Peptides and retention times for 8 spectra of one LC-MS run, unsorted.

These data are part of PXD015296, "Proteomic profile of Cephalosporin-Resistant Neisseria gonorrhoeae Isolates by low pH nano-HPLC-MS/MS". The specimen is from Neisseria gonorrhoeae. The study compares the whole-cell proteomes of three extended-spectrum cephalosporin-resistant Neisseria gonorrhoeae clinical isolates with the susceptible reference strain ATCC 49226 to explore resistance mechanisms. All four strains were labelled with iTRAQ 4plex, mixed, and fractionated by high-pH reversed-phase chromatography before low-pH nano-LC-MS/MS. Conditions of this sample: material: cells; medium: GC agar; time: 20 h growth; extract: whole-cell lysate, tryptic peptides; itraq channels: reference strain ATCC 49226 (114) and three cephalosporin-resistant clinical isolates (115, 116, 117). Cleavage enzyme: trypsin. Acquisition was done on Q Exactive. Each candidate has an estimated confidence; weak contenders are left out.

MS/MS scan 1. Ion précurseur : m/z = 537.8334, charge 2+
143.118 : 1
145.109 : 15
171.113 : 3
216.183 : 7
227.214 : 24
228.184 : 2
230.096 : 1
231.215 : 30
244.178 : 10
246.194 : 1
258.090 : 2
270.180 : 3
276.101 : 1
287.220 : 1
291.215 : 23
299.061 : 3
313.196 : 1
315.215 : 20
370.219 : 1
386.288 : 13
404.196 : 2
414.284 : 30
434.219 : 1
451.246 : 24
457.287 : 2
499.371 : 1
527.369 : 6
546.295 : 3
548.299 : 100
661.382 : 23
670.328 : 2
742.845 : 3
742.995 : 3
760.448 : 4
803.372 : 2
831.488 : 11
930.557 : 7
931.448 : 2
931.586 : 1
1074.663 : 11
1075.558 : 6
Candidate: [iTRAQ4plex]-VAVLPC[Carbamidomethyl]K[iTRAQ4plex] (99%)
Matched peaks: 143.118 internal-AV-CO | 145.109 whole tag | 171.113 internal-AV | 216.183 a1 | 230.096 internal-PC[Carbamidomethyl]-CO | 244.178 b1 | 258.090 internal-PC[Carbamidomethyl] | 287.220 a2 | 291.215 y1 | 315.215 b2 | 386.288 a3 | 414.284 b3 | 434.219 y2-NH3 | 451.246 y2 | 499.371 a4 | 527.369 b4 | 548.299 y3 | 661.382 y4 | 760.448 y5 | 831.488 y6 | 1074.663 precursor
Eluted at 40.7 min

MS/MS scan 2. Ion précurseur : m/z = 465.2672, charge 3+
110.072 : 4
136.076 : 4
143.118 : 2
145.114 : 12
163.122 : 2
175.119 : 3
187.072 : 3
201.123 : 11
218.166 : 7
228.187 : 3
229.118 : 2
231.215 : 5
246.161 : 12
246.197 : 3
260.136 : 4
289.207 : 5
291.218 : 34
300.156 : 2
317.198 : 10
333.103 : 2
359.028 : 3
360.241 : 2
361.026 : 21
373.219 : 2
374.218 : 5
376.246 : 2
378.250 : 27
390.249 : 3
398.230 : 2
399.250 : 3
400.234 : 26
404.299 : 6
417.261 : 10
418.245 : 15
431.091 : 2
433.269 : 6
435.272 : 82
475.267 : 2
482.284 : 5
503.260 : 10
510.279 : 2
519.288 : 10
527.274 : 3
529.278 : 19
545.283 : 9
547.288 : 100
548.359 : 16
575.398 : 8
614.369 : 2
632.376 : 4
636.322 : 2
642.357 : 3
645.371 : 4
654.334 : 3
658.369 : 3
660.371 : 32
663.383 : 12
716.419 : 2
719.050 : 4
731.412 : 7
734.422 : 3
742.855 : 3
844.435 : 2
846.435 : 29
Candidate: [iTRAQ4plex]-TATEIADLGSK[iTRAQ4plex] (90%)
Matched peaks: 187.072 internal-AD | 201.123 internal-DL-CO | 218.166 a1 | 229.118 internal-DL | 246.161 b1 | 291.218 y1 | 300.156 internal-IAD | 317.198 b2 | 360.241 y2-H2O | 378.250 y2 | 390.249 a3 | 400.234 b3-H2O | 417.261 y3-H2O | 418.245 b3 | 435.272 y3 | 529.278 b4-H2O | 547.288 b4 | 548.359 y4 | 632.376 a5 | 642.357 b5-H2O | 645.371 y5-H2O | 660.371 b5 | 663.383 y5 | 716.419 y6-H2O | 731.412 b6 | 734.422 y6 | 846.435 b7
Eluted at 46.2 min

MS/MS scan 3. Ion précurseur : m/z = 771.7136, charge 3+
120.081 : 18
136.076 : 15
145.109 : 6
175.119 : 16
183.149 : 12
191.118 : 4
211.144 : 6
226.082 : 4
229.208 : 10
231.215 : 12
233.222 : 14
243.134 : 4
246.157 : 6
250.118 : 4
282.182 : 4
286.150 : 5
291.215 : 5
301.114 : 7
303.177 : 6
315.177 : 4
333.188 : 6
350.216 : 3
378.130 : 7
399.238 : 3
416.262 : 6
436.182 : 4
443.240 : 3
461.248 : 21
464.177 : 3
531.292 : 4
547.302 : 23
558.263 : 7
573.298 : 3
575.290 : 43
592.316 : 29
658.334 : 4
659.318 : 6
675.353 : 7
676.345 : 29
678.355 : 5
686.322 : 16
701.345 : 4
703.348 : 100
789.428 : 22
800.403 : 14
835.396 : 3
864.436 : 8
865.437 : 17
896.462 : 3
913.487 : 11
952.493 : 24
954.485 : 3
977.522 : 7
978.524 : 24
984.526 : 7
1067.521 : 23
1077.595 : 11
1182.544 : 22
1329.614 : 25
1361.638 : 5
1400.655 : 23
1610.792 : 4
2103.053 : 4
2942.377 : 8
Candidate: [iTRAQ4plex]-TSQNQPLAFDDYLEMLQR (99%)
Matched peaks: 120.081 Imm-F | 136.076 Imm-Y | 145.109 whole tag | 175.119 y1 | 183.149 internal-PL-CO | 211.144 internal-PL | 243.134 internal-LE | 246.157 b1 | 282.182 internal-PLA | 286.150 y2-NH3 | 303.177 y2 | 315.177 b2-H2O | 333.188 b2 | 378.130 internal-FDD | 399.238 y3-NH3 | 416.262 y3 | 443.240 b3-H2O | 461.248 b3 | 547.302 y4 | 558.263 b4-NH3 | 575.290 b4 | 658.334 y5-H2O | 659.318 y5-NH3 | 675.353 a5 | 676.345 y5 | 686.322 b5-NH3 | 703.348 b5 | 789.428 y6 | 800.403 b6 | 896.462 b7-NH3 | 913.487 b7 | 952.493 y7 | 984.526 b8 | 1067.521 y8 | 1182.544 y9 | 1329.614 y10 | 1361.638 b11 | 1400.655 y11 | 1610.792 y13
Eluted at 97.2 min

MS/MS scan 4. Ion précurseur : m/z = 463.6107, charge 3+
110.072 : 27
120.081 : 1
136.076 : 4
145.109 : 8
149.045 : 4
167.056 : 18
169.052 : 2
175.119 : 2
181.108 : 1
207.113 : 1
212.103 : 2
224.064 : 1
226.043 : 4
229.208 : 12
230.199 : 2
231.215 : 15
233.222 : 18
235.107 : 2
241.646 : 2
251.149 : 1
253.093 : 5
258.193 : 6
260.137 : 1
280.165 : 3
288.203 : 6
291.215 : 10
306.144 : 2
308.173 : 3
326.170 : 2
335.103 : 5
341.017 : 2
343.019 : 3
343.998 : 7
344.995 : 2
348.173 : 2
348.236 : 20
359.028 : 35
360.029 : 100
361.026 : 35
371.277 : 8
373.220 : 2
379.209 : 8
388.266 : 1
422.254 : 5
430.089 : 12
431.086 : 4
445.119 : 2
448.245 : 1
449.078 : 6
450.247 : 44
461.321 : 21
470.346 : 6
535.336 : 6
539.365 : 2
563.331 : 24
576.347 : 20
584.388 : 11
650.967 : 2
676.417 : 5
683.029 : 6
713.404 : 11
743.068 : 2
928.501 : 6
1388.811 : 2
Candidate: [iTRAQ4plex]-YAALLHDLGK[iTRAQ4plex] (99%)
Matched peaks: 110.072 Imm-H | 136.076 Imm-Y | 145.109 whole tag | 280.165 y4-NH3^2 | 291.215 y1 | 308.173 b1 | 348.236 y2 | 379.209 b2 | 422.254 a3 | 450.247 b3 | 461.321 y3 | 535.336 a4 | 563.331 b4 | 576.347 y4 | 676.417 b5 | 713.404 y5 | 928.501 b7 | 1388.811 precursor
Eluted at 70.9 min

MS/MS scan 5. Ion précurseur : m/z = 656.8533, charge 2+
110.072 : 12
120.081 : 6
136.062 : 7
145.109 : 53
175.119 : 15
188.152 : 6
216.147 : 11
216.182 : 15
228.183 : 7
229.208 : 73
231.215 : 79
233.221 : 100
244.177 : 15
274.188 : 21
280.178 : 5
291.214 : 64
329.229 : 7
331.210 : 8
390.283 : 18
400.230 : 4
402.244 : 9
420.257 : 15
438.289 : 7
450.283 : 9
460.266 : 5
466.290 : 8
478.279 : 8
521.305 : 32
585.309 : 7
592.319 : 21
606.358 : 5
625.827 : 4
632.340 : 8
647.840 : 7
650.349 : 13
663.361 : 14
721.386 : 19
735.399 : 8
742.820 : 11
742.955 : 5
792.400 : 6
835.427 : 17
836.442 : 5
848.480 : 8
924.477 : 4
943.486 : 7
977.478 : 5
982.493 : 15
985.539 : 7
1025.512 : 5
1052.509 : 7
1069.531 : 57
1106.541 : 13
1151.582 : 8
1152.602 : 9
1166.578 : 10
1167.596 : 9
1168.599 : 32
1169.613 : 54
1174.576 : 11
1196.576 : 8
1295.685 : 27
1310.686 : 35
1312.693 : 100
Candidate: [iTRAQ4plex]-VSFNAETEK[iTRAQ4plex] (99%)
Matched peaks: 120.081 Imm-F | 145.109 whole tag | 216.182 a1 | 244.177 b1 | 274.188 y1-NH3 | 291.214 y1 | 331.210 b2 | 402.244 y2-H2O | 420.257 y2 | 450.283 a3 | 460.266 b3-H2O | 478.279 b3 | 521.305 y3 | 592.319 b4 | 632.340 y4-H2O | 647.840 precursor-H2O^2 | 650.349 y4 | 663.361 b5 | 721.386 y5 | 792.400 b6 | 835.427 y6 | 982.493 y7 | 1052.509 y8-NH3 | 1069.531 y8 | 1312.693 precursor
Eluted at 39.3 min

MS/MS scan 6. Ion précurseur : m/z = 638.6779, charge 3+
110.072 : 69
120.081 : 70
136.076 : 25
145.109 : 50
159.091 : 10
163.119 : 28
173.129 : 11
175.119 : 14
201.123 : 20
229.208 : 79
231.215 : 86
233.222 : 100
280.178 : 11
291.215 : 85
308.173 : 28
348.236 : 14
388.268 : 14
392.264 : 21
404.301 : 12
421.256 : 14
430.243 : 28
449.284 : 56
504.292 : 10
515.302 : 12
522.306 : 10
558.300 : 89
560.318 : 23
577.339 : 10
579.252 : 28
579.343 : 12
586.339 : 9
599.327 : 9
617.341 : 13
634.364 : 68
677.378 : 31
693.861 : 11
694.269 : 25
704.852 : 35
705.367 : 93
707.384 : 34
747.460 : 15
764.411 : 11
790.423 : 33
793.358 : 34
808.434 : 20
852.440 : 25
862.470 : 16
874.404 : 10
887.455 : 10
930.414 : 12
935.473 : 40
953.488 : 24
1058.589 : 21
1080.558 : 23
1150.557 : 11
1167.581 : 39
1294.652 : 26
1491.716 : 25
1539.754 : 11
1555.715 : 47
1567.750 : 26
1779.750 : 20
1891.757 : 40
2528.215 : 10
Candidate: [iTRAQ4plex]-VGEQFFTVDIGQGTK[iTRAQ4plex] (99%)
Matched peaks: 120.081 Imm-F | 145.109 whole tag | 291.215 y1 | 392.264 y2 | 430.243 b3 | 449.284 y3 | 558.300 b4 | 560.318 y4-NH3 | 577.339 y4 | 617.341 y5-NH3 | 634.364 y5 | 677.378 a5 | 705.367 b5 | 747.460 y6 | 852.440 b6 | 862.470 y7 | 935.473 b7-H2O | 953.488 b7 | 1150.557 b9-NH3 | 1167.581 b9
Eluted at 75.5 min

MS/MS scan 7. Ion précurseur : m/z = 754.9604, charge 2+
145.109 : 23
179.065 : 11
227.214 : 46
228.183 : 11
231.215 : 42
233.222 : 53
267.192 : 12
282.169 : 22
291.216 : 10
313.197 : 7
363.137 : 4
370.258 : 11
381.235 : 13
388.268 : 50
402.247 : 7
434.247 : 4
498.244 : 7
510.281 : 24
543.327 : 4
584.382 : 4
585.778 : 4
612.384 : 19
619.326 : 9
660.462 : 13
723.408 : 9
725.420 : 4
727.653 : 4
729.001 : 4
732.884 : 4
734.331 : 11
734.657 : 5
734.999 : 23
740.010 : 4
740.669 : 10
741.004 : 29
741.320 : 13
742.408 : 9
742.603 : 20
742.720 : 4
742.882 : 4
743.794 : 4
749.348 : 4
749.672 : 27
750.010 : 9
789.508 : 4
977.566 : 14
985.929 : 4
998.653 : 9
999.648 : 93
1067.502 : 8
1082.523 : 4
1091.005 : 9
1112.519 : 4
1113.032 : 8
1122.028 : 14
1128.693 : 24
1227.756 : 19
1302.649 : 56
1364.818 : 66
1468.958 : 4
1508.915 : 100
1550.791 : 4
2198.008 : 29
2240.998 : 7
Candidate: [iTRAQ4plex]-HVEPLEK[iTRAQ4plex]PK[iTRAQ4plex] (99%)
Matched peaks: 145.109 whole tag | 282.169 b1 | 291.216 y1 | 370.258 y2-H2O | 381.235 b2 | 388.268 y2 | 510.281 b3 | 612.384 internal-PLEK[iTRAQ4plex] | 660.462 y3 | 789.508 y4 | 999.648 y6 | 1128.693 y7 | 1227.756 y8 | 1508.915 precursor
Eluted at 25.4 min

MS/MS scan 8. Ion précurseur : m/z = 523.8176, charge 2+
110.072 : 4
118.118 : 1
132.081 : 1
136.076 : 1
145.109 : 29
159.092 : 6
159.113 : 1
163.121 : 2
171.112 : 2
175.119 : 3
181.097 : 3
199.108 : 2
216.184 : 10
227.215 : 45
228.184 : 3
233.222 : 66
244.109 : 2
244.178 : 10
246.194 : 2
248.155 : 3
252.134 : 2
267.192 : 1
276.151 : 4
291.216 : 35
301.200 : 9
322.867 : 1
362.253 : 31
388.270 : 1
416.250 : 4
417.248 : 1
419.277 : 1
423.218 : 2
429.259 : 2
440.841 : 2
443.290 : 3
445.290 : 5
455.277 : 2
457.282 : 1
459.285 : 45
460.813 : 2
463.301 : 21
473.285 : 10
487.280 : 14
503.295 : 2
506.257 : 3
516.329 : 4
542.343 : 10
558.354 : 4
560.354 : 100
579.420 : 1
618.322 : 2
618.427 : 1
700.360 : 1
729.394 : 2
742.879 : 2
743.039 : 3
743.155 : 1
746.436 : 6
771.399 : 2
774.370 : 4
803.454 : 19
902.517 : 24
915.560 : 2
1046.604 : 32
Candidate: [iTRAQ4plex]-VGWPTAK[iTRAQ4plex] (99%)
Matched peaks: 145.109 whole tag | 159.092 Imm-W | 171.112 internal-PT-CO | 181.097 internal-PT-H2O | 199.108 internal-PT | 216.184 a1 | 244.109 internal-GW | 244.178 b1 | 291.216 y1 | 301.200 b2 | 362.253 y2 | 445.290 y3-H2O | 459.285 a3 | 463.301 y3 | 487.280 b3 | 542.343 y4-H2O | 560.354 y4 | 746.436 y5 | 803.454 y6
Eluted at 43.4 min